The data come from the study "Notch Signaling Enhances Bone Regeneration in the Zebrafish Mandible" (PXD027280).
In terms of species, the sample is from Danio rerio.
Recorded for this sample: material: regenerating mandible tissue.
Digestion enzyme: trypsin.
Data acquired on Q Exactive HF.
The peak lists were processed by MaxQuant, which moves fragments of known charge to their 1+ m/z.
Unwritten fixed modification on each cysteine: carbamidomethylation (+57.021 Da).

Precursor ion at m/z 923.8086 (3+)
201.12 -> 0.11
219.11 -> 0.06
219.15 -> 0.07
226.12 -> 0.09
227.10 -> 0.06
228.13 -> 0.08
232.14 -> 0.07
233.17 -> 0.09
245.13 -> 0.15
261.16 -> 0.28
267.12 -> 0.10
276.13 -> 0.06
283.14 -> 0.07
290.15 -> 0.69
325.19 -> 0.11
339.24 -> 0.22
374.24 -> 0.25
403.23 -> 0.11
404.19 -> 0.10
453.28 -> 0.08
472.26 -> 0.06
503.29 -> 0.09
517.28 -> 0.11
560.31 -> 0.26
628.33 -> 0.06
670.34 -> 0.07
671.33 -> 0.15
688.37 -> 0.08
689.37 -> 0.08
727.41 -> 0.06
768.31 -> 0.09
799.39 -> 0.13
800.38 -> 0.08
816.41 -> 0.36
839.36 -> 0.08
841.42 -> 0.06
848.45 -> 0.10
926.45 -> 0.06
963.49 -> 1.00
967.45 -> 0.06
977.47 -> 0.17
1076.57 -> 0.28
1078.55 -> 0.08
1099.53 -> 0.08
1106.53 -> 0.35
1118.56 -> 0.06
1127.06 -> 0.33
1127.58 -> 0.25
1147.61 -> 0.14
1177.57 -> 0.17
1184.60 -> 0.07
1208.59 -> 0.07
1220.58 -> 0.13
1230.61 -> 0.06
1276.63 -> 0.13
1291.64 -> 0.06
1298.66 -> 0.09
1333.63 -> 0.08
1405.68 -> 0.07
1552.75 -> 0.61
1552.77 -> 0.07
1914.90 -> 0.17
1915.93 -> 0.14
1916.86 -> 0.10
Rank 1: AAFINPLKPEGPEEEAIFQQGEINK
Estimated confidence: 99%
Runners-up: none found
Modified residues: none | Monoisotopic mass: 2768.4021 Da | Intensity explained: 59% | Bonds covered: 17 of 24 | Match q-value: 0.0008 | Taxon: Danio rerio
Annotation: 261.16 is y2, 374.24 is y3, 503.29 is y4, 560.31 is y5, 688.37 is y6, 816.41 is y7, 963.49 is y8, 1076.57 is y9, 1147.61 is y10, 1276.63 is y11, 1405.68 is y12, 1914.90 is y17, 1078.55 is y19^2, 1127.06 is y20^2, 290.15 is b3, 403.23 is b4, 517.28 is b5, 727.41 is b7, 670.34 is y6-H2O, 671.33 is y6-NH3, 799.39 is y7-NH3, 1118.56 is y20-NH3^2, 219.11 is int. AF, 227.10 is int. PE, 228.13 is int. IN, 276.13 is int. FQ, 325.19 is int. INP, 339.24 is int. PLK, 404.19 is int. FQQ, 453.28 is int. NPLK